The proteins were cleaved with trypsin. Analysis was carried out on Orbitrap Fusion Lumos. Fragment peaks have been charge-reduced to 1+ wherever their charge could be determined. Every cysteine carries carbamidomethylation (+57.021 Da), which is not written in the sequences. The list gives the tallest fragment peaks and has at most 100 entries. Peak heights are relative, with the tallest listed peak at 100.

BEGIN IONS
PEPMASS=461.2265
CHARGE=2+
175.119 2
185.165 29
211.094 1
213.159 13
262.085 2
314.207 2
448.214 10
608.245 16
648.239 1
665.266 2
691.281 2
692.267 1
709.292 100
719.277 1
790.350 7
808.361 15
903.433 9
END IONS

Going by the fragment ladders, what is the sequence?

Precursor: m/z 461.2265; charge: 2+; neutral mass: 920.438 Da.

Stepping through the y ions from the C-terminus, beginning from water plus a proton (19.018):
y1 175.119: +156.101 = R
y? 448.214: +273.095 = tentatively C(+57.02) + L/I, or S + W, order unknown
y? 608.245: +160.031 = C(+57.02)
y? 709.292: +101.047 = T
y? 808.361: +99.069 = V
Taking the last y ion from MH+ leaves 113.08 = L/I

b ions in order from the N-terminus, measured from a proton (1.007):
b2 213.159: +212.152 = tentatively L/I + V, order unknown
b3 314.207: +101.048 = T

Putting the steps together: LVTC<gap 273.095>R. This is not a full sequence. L is written for L/I.

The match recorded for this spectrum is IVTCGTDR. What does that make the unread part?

273.095 = GTD (calculated 273.096)
Calculated mass 920.439 Da; observed 920.438 Da.

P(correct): 99%
Peaks accounted for:
| m/z | ion |
|---|---|
| 175.119 | y1+ |
| 185.165 | a2+ |
| 213.159 | b2+ |
| 262.085 | internal TC |
| 314.207 | b3+ |
| 448.214 | y4+ |
| 608.245 | y5+ |
| 691.281 | y6-H2O+ |
| 692.267 | y6-NH3+ |
| 709.292 | y6+ |
| 790.350 | y7-H2O+ |
| 808.361 | y7+ |